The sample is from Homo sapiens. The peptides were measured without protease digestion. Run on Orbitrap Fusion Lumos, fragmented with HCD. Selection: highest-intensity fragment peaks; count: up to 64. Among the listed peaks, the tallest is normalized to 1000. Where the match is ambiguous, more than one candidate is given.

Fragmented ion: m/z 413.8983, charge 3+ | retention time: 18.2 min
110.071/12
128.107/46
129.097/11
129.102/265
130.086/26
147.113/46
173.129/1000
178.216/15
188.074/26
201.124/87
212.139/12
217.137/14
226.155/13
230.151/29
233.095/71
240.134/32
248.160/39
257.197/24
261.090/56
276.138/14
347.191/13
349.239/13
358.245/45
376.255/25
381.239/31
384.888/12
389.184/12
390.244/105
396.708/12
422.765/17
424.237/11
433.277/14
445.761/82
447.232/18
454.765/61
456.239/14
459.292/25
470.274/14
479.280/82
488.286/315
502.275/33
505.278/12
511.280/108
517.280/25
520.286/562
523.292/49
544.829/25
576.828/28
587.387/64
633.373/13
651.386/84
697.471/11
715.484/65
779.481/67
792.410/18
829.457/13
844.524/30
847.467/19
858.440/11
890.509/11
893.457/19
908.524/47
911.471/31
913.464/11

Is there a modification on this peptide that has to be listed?
Yes, it is modified: oxidation on M7.

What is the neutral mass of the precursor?
Applying (m/z − 1.00728) × 3 yields 1238.673 Da.

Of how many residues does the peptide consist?
The peptide has 10 residues.

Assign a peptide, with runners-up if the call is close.
SIMEKKM(+15.99)KTK
Estimated probability: 99%

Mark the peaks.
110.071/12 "n/a"
128.107/46 "n/a"
129.097/11 "n/a"
129.102/265 "y1-H2O"
130.086/26 "y1-NH3"
147.113/46 "y1"
173.129/1000 "a2"
178.216/15 "n/a"
188.074/26 "n/a"
201.124/87 "b2"
212.139/12 "n/a"
217.137/14 "n/a"
226.155/13 "n/a"
230.151/29 "y2-H2O"
233.095/71 "internal ME-CO"
240.134/32 "n/a"
248.160/39 "y2"
257.197/24 "internal KK"
261.090/56 "internal ME"
276.138/14 "internal KM(+15.99)"
347.191/13 "y8^3+"
349.239/13 "n/a"
358.245/45 "y3-H2O"
376.255/25 "y3"
381.239/31 "y6-H2O^2+"
384.888/12 "y9^3+"
389.184/12 "internal MEK"
390.244/105 "y6^2+"
396.708/12 "n/a"
422.765/17 "y7-CH4SO^2+"
424.237/11 "n/a"
433.277/14 "n/a"
445.761/82 "y7-H2O^2+"
447.232/18 "n/a"
454.765/61 "y7^2+"
456.239/14 "n/a"
459.292/25 "y4-CH4SO"
470.274/14 "n/a"
479.280/82 "n/a"
488.286/315 "y8-CH4SO^2+"
502.275/33 "n/a"
505.278/12 "y4-H2O"
511.280/108 "y8-H2O^2+"
517.280/25 "internal MEKK"
520.286/562 "y8^2+"
523.292/49 "y4"
544.829/25 "y9-CH4SO^2+"
576.828/28 "y9^2+"
587.387/64 "y5-CH4SO"
633.373/13 "y5-H2O"
651.386/84 "y5"
697.471/11 "n/a"
715.484/65 "y6-CH4SO"
779.481/67 "y6"
792.410/18 "n/a"
829.457/13 "n/a"
844.524/30 "y7-CH4SO"
847.467/19 "n/a"
858.440/11 "n/a"
890.509/11 "y7-H2O"
893.457/19 "n/a"
908.524/47 "y7"
911.471/31 "n/a"
913.464/11 "n/a"